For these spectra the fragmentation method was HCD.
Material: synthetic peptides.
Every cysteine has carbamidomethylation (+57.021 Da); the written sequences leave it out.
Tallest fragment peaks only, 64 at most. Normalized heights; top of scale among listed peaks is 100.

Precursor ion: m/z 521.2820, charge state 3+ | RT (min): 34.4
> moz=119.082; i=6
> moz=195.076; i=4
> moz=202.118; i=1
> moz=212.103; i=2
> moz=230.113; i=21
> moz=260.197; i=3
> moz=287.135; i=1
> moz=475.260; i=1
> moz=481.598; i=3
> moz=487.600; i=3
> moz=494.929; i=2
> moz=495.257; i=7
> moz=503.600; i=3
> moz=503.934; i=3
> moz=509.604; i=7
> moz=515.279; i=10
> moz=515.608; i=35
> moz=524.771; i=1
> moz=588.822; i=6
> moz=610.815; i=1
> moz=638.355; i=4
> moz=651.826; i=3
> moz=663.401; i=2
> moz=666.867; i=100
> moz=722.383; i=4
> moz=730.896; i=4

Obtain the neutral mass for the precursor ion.
Computed: 1560.824 Da. Method: (m/z − 1.00728) × 3.

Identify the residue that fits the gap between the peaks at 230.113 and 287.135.
The difference is 57.022, which corresponds to glycine (G), residue mass 57.021.

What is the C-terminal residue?
That is lysine (K).

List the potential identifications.
  TQGVNIEQFRELK	near certain

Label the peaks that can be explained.
260.197 [y2], 475.260 [y7(2+)], 588.822 [y9(2+)], 638.355 [y10(2+)], 666.867 [y11(2+)], 730.896 [y12(2+)], 487.600 [y12(3+)], 230.113 [b2], 287.135 [b3], 651.826 [b11(2+)], 722.383 [y12-17(2+)], 212.103 [b2-18], 202.118 [a2], 515.279 [precursor-18(3+)], 515.608 [precursor-17(3+)]